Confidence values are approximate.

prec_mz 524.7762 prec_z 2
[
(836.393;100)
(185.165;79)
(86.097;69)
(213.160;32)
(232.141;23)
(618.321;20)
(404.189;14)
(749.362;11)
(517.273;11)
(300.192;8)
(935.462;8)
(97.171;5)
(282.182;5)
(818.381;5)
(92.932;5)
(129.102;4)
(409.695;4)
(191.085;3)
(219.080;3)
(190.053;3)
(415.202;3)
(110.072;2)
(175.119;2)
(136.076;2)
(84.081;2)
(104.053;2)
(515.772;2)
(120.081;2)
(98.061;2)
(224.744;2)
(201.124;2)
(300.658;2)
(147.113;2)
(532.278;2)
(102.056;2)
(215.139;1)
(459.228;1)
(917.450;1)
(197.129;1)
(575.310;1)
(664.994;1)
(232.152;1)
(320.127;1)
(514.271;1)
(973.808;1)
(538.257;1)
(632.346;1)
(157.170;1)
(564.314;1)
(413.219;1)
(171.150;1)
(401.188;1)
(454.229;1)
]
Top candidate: IVSMTIGDGR, 99%
Molecular formula: C43H77N13O15S
Precursor error: -0.4 ppm
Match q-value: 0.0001
Protein match: Tripeptidyl-peptidase 2 (TppII, Q9V6K1)
Position in protein: 385-394
Protein's organism: Drosophila melanogaster
Precursor neutral mass: 1047.538 Da
Stretches of unproven order: G7-D8
Matched peaks: 86.097 (imm(L/I)), 104.053 (imm(M)), 175.119 (y1), 185.165 (a2), 191.085 (int(SM-CO)), 197.129 (int(TI-H2O)), 213.160 (b2), 215.139 (int(TI)), 219.080 (int(SM)), 232.141 (y2), 282.182 (b3-H2O), 300.192 (b3), 300.658 (y6-H2O 2+), 320.127 (int(SMT)), 404.189 (y4), 409.695 (y8-H2O 2+), 413.219 (b4-H2O), 459.228 (y9-H2O 2+), 514.271 (b5-H2O), 515.772 (precursor-H2O 2+), 517.273 (y5), 532.278 (b5), 618.321 (y6), 749.362 (y7), 818.381 (y8-H2O), 836.393 (y8), 917.450 (y9-H2O), 935.462 (y9)

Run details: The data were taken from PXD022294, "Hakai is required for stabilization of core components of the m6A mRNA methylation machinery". The material is from Drosophila melanogaster. Proteolysis was carried out with trypsin. Precursors were fragmented using HCD; instrument: Q Exactive Plus.